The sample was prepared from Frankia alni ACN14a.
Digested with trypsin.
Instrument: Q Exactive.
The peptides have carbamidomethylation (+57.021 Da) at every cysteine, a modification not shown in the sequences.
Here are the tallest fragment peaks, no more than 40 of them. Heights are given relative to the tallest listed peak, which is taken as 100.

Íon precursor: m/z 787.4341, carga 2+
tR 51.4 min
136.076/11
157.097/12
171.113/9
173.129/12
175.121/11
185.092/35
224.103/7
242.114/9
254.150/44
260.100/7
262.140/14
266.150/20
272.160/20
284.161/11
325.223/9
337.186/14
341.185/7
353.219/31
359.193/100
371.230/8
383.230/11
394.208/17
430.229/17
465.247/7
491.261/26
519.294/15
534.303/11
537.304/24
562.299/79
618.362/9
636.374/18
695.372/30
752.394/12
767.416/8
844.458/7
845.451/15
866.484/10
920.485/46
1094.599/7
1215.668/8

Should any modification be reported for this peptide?
No, there is none to report.

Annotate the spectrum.
157.10: y2-H2O
171.11: b2
185.09: PS internal
224.10: PSG-H2O internal
242.11: PSG internal
254.15: b3-H2O
262.14: y3
266.15: PPA internal
272.16: b3
284.16: VPS internal
337.19: PPAA internal
341.19: y4-H2O
353.22: b4-H2O
359.19: y4
371.23: b4
383.23: VPSV internal
430.23: y5
491.26: PAGPPA internal
537.30: b6-H2O
636.37: b7-H2O
695.37: y8
752.39: y9
920.49: y11
1215.67: b14

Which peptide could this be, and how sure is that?
VATVPSVPAGPPAAPSGV
Estimated probability: 99%
Runners-up: none close

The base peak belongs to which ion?
m/z: 359.193 | Ion: y4 | Description: the last 4 residues (PSGV), charge 1+

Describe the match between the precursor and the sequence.
The calculated m/z comes out at 787.4329, for an error of +1.6 ppm.

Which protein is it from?
Acyl-CoA dehydrogenase (FRAAL3561, Q0RJV6), residues 425 to 442.

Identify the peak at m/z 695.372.
What appears at m/z 695.372 is y8, namely the last 8 residues (PPAAPSGV), charge 1+.